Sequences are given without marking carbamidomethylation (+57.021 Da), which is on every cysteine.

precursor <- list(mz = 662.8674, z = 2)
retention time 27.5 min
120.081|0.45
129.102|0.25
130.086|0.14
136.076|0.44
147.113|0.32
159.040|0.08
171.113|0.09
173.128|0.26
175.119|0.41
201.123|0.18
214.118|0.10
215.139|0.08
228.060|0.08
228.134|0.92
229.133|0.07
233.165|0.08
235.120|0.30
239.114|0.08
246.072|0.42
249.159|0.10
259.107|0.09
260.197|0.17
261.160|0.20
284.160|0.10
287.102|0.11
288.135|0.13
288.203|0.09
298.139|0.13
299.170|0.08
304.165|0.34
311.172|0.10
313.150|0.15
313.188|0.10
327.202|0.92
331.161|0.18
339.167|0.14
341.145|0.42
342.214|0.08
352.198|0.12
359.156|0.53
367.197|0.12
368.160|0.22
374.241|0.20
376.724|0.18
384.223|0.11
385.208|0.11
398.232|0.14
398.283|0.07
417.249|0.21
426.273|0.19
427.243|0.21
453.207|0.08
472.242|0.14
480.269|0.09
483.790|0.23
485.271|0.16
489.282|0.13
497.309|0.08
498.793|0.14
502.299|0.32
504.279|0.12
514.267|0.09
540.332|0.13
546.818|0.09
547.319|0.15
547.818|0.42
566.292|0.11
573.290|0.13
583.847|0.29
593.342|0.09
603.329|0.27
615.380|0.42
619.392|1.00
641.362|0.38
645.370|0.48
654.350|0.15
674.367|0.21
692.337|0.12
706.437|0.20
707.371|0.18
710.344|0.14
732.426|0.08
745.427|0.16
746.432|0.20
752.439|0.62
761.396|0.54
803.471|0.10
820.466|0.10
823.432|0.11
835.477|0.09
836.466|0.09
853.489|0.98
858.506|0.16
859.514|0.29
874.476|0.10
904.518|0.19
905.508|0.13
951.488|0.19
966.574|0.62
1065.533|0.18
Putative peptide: (carb)-DSLLTHIQNLK
How sure: 99%
PTMs: carbamylation on the N-terminus; Elemental formula: C57H97N17O19; Calculated mass: 1323.7147 Da; Matched intensity: 38%; Protein: Transportin-3 (TNPO3, Q9Y5L0); Protein positions: 88-98; Organism: Homo sapiens; Neutral mass: 1323.720 Da
Peak annotations:
853.489,y7
752.439,y6
966.574,y8
359.156,b3
246.072,b2
341.145,b3-H2O
615.380,y5
502.299,y4
147.113,y1
583.847,y10 2+
129.102,y1-H2O
483.790,y8 2+
427.243,y7 2+
374.241,y3
951.488,b8
376.724,y6 2+
1065.533,b9
331.161,a3
260.197,y2
485.271,y4-NH3
654.350,precursor-NH3 2+
130.086,y1-NH3
710.344,b6
472.242,b4
540.332,y9 2+
573.290,b5
352.198,int. LTH
692.337,b6-H2O
823.432,b7
836.466,y7-NH3
835.477,y7-H2O
228.060,b2-H2O
159.040,b1

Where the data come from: The sample material stems from Homo sapiens. Sample details: run type: fraction series; strain: HEK293; material: cells; fraction: 12. Protease used: trypsin. Fragmentation technique: HCD.